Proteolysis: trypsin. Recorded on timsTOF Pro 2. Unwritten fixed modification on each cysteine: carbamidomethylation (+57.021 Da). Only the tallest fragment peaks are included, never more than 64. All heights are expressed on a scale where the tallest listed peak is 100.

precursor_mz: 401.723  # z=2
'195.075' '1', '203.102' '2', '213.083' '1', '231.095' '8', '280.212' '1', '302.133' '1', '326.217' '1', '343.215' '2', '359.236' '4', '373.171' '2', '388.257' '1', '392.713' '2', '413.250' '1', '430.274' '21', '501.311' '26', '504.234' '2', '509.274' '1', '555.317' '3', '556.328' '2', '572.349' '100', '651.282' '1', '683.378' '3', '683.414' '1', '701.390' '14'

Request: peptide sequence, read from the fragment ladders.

Since the precursor at m/z 401.723 has charge 2+, its neutral mass is 801.431 Da.

y series, C-terminal residue first, counted from water plus a proton (19.018):
y(n) 359.236: +340.218 = residues not identified by this step
y(n) 430.274: +71.038 = A
y(n) 501.311: +71.037 = A
y(n) 572.349: +71.038 = A
y(n) 701.390: +129.041 = E
End of the y ladder to MH+: 101.05 = T

b-ion ladder, read starting at the N-terminus, from a single proton (1.007):
b2 231.095: +230.088 = a mass that would fit E + T
b3 302.133: +71.038 = A
b4 373.171: +71.038 = A

These singly charged ions give only part of the sequence: TEAAA{340.218}.

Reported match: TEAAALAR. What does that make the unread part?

LAR accounts for the 340.218 gap (calc. 340.222).
The whole peptide comes to 801.434 Da, against 801.431 measured.

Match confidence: confident
Peak annotations:
- 203.10: a2
- 213.08: b2-H2O
- 231.10: b2
- 302.13: b3
- 359.24: y3
- 373.17: b4
- 392.71: parent-H2O^2
- 413.25: y4-NH3
- 430.27: y4
- 501.31: y5
- 555.32: y6-NH3
- 572.35: y6
- 683.38: y7-H2O
- 701.39: y7